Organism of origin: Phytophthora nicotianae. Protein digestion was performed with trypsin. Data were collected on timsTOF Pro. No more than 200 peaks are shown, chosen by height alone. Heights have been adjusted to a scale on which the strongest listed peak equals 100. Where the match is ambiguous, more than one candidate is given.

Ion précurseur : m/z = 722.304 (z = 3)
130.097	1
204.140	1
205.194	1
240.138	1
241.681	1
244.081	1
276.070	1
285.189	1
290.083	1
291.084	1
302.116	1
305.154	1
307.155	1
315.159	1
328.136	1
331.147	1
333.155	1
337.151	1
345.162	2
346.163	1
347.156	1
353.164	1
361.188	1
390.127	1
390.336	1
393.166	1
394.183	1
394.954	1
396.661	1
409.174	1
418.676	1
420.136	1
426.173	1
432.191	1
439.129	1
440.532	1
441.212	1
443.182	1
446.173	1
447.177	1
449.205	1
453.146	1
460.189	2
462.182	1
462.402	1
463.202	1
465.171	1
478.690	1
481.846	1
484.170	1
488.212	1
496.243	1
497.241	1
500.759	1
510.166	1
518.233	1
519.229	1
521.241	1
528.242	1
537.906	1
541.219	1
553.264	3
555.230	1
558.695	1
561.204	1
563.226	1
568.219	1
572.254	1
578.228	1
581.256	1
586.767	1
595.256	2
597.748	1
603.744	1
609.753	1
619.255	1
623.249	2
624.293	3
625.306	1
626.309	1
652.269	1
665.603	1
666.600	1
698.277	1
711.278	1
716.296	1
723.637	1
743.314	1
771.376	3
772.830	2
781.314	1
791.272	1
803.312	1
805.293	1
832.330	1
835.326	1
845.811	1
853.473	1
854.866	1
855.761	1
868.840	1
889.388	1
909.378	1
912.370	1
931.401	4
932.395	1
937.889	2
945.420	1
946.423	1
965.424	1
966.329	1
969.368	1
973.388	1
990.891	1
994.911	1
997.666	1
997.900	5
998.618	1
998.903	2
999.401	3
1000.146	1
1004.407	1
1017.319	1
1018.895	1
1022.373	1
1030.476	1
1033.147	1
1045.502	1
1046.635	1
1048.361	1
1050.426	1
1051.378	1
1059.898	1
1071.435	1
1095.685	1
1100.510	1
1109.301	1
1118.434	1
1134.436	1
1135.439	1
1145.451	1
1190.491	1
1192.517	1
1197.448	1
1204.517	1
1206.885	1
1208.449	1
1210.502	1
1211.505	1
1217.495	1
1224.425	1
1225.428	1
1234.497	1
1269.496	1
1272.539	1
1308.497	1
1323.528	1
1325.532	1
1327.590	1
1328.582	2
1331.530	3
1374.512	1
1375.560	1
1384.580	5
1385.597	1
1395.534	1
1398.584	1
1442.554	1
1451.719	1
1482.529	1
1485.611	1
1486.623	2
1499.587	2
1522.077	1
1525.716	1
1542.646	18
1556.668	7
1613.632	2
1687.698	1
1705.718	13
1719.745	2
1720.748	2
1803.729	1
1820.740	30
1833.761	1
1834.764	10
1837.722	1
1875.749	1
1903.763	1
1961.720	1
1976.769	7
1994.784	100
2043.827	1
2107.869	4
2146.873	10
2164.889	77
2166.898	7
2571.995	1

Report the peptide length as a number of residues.
Residue count: 19.

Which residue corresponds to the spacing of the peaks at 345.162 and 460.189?
Measured gap 115.027 versus residue mass 115.027: a match to aspartate (D).

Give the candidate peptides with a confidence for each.
GLC[Propionamide]DYGTGHC[Carbamidomethyl]VC[Carbamidomethyl]FAGYEGK, fairly confident

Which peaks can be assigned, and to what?
int C[Propionamide]D	290.083
int C[Propionamide]D M+1	291.084
b3	345.162
b3 M+1	346.163
int C[Carbamidomethyl]VC[Carbamidomethyl]	420.136
a4	432.191
int C[Propionamide]DY	453.146
b4	460.189
b9²⁺	488.212
y4	496.243
int C[Propionamide]DYG	510.166
y5	553.264
b10²⁺	568.219
a5	595.256
b5	623.249
y6	624.293
y17³⁺	665.603
precursor-H2O³⁺	716.296
y13²⁺	743.314
y7	771.376
b7	781.314
b15²⁺	835.326
y8	931.401
y17²⁺	997.900
y9	1030.476
y10	1190.491
b11	1234.497
y12	1384.580
y13	1485.611
y14	1542.646
y15-H2O	1687.698
y15	1705.718
y16-NH3	1803.729
y16	1820.740
y17-H2O	1976.769
y17	1994.784
y18	2107.869
precursor	2164.889